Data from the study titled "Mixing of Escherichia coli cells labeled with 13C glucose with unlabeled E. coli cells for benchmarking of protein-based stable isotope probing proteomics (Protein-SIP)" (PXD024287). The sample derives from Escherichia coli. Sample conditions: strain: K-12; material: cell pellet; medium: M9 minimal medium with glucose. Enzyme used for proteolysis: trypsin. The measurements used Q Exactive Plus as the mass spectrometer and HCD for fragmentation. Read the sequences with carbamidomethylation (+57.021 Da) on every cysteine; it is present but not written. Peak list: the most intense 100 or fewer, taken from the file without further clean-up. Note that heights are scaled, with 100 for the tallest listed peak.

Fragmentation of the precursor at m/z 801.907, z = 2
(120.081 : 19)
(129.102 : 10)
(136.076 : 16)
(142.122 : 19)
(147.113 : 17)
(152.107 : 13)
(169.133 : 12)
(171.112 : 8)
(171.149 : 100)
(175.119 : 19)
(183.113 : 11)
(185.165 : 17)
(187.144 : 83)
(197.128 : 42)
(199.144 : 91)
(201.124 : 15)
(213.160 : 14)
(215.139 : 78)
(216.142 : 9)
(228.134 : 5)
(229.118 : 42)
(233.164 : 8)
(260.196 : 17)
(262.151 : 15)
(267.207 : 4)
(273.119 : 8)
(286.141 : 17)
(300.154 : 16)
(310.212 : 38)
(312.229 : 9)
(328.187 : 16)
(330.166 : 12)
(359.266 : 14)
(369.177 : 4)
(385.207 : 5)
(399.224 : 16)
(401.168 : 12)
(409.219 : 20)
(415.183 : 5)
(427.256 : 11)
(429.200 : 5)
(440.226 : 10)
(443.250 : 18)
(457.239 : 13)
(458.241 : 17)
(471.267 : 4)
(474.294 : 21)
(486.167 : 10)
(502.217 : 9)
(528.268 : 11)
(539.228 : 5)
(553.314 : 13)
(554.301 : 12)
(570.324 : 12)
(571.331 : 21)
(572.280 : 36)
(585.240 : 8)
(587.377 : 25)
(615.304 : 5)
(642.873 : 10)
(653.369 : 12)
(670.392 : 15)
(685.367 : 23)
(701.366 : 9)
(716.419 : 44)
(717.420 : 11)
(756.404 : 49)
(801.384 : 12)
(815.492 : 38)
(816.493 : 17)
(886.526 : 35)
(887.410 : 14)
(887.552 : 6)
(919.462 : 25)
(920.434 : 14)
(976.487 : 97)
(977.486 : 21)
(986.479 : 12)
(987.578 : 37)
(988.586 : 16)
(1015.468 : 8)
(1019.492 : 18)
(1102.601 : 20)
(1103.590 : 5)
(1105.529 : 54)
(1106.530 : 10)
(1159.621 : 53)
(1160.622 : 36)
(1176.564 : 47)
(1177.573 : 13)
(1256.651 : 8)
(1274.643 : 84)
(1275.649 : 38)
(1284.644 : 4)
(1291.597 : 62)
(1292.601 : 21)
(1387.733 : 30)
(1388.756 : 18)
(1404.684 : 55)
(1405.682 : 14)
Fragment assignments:
120.081	immonium F
136.076	immonium Y
171.149	a2
175.119	y1
199.144	b2
262.151	y2
300.154	internal LDA
312.229	b3
328.187	internal VLD
399.224	internal VLDA
409.219	y3
427.256	b4
429.200	internal LDAE
572.280	y4
685.367	y5
756.404	y6
919.462	y7
976.487	y8
977.486	y8 13C
1105.529	y9
1106.530	y9 13C
1176.564	y10
1177.573	y10 13C
1291.597	y11
1292.601	y11 13C
1404.684	y12
1405.682	y12 13C
Assignment: VVLDAEGYALYFSR, 90%
Mods: none
Theoretical neutral mass: 1601.8090 Da
Intensity explained: 39%
Bonds covered: 12 of 13
Source protein: 3-deoxy-manno-octulosonate cytidylyltransferase (kdsB, Q8XDG6)
Species: Escherichia coli
Neutral mass: 1601.799 Da